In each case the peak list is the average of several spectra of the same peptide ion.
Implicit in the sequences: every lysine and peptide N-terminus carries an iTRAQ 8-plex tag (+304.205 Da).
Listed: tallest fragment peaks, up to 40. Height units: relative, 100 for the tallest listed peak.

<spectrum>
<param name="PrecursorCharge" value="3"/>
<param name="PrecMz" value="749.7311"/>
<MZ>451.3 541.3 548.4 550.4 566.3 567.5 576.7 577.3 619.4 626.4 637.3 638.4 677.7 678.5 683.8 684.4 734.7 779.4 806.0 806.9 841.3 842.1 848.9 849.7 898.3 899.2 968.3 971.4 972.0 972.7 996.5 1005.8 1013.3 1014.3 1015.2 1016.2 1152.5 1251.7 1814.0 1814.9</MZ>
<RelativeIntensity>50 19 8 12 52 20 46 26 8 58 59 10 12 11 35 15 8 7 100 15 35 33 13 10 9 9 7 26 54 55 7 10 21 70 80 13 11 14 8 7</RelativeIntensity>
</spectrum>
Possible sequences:
1) SFGDEQLAVDMLADK | strong
Bonds covered: 8 of 14
From protein: Sedoheptulose-1,7-bisphosphatase, chloroplastic (At3g55800, P46283)
Protein's organism: Arabidopsis thaliana
Order not fixed by the main ion series: S1-Q6, M11-L12
Fragment ions:
451.3  y1
566.3  y2
637.3  y3
996.5  y6
968.3  b6
541.3  b7++
1152.5  b8
576.7  b8++
1251.7  b9
626.4  b9++
683.8  b10++
806.0  b12++
841.3  b13++
899.2  b14++
619.4  y3-H2O
567.5  y2 isotope
638.4  y3 isotope

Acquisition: The sample material stems from Arabidopsis thaliana. The fragmentation method was CID. Fragments were measured at unit resolution, so match them within 0.5 m/z.